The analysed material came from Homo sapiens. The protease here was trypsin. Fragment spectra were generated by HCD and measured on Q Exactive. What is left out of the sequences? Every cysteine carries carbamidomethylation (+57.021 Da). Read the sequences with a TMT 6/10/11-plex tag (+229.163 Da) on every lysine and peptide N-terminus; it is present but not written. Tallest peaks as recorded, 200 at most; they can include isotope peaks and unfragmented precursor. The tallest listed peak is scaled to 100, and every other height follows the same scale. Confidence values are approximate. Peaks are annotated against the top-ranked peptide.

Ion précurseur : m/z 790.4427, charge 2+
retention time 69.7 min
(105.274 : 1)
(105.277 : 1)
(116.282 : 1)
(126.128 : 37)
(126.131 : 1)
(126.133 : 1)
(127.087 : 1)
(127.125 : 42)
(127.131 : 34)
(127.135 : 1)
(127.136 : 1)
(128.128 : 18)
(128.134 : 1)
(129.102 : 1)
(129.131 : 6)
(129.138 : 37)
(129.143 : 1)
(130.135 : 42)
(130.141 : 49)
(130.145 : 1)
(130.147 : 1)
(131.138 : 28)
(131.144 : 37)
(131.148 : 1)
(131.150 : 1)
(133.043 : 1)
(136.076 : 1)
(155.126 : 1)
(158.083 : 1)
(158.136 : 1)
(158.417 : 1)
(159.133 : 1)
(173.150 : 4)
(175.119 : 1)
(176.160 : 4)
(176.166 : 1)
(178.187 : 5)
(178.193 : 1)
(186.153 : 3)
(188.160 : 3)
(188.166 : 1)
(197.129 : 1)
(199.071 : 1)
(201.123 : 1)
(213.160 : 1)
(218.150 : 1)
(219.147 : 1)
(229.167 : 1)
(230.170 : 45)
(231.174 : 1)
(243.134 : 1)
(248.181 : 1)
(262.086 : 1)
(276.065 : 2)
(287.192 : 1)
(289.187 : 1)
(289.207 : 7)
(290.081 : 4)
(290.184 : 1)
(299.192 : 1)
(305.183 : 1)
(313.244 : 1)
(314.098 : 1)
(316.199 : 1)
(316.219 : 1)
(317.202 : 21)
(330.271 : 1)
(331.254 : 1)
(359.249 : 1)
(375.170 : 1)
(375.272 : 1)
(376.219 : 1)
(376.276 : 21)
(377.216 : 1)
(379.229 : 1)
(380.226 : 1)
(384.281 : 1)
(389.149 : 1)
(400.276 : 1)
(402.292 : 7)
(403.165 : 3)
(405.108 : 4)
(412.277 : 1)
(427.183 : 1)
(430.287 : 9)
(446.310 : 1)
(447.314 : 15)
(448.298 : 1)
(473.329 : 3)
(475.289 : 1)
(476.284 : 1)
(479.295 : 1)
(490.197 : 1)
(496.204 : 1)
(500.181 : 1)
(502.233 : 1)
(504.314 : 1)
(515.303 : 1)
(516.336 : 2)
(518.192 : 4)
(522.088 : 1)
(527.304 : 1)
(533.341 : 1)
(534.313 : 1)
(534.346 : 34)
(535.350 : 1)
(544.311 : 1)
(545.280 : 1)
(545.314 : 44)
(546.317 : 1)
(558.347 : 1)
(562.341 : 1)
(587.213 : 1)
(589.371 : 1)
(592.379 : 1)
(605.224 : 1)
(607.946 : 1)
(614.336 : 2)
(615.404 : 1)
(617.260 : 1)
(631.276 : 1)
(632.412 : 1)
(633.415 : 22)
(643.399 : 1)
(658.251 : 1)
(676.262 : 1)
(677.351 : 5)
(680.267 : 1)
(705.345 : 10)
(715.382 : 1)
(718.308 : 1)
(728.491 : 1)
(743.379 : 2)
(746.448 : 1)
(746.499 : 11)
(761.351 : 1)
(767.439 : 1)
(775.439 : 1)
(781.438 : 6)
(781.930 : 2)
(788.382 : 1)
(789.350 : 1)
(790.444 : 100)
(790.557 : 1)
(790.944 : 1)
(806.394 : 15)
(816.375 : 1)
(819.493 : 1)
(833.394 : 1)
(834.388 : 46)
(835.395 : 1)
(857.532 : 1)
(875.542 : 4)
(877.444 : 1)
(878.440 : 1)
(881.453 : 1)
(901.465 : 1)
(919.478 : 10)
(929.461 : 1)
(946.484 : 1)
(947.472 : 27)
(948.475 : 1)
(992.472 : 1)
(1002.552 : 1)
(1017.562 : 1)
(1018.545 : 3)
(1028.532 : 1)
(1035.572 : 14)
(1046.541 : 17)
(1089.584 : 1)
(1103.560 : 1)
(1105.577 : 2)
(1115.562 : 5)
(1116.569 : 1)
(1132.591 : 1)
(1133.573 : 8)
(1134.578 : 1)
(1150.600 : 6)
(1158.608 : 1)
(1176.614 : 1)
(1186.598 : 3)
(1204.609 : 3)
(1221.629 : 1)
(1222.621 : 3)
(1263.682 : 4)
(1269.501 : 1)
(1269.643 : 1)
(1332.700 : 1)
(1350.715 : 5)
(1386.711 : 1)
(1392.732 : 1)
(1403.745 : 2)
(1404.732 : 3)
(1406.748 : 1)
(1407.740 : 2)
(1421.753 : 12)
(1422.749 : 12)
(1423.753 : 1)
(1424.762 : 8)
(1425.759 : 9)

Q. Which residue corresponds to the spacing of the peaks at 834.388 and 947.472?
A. Delta = 113.084; match: leucine or isoleucine (L/I) (residue mass 113.084).

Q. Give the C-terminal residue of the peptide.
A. The residue is lysine (K).

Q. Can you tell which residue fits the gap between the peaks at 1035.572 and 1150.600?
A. Gap: 115.028 | Match: aspartate (D) | Residue mass: 115.027

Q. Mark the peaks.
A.
ion	m/z
y1	376.276
y2	447.314
y3	534.346
y4	633.415
y5	746.499
y6	875.542
y7	1035.572
y8	1150.600
y9	1263.682
b1	317.202
b2	430.287
b3	545.314
b4	705.345
b5	834.388
b6	947.472
b7	1046.541
b8	1133.573
b9	1204.609
y1-NH3	359.249
y3-H2O	516.336
y4-H2O	615.404
y5-H2O	728.491
y6-H2O	857.532
y7-H2O	1017.562
y7-NH3	1018.545
y8-H2O	1132.591
b2-H2O	412.277
b3-H2O	527.304
b5-H2O	816.375
b6-H2O	929.461
b7-H2O	1028.532
b8-H2O	1115.562
b9-H2O	1186.598
a1	289.207
a2	402.292
a4	677.351
a5	806.394
a6	919.478
a8	1105.577
a9	1176.614
p-H2O++	781.438
p-NH3++	781.930
p++	790.444
int IV	213.160
int EI	243.134
int CE-CO	262.086
int DC	276.065
int CE	290.081
int LDC	389.149
int CEI	403.165
int DCE	405.108
int CEIV	502.233
int LDCE	518.192
immonium C(cam)	133.043
cleaved tag	230.170
reporter ion	126.128
reporter ion	126.131
reporter ion	126.133
reporter ion	127.125
reporter ion	127.131
reporter ion	127.135
reporter ion	127.136
reporter ion	128.128
reporter ion	128.134
reporter ion	129.131
reporter ion	129.138
reporter ion	129.143
reporter ion	130.135
reporter ion	130.141
reporter ion	130.145
reporter ion	130.147
reporter ion	131.138
reporter ion	131.144
reporter ion	131.148
reporter ion	131.150
cleaved tag 13C	231.174
y3 13C	535.350
b3 13C	546.317
p++ 13C	790.944
b5 13C	835.395
b6 13C	948.475
b8-H2O 13C	1116.569
b8 13C	1134.578

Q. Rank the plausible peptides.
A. SLDCEIVSAK
Certainty: 99%

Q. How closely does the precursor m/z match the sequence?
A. m/z (calc) = 790.4419; error = +1.0 ppm.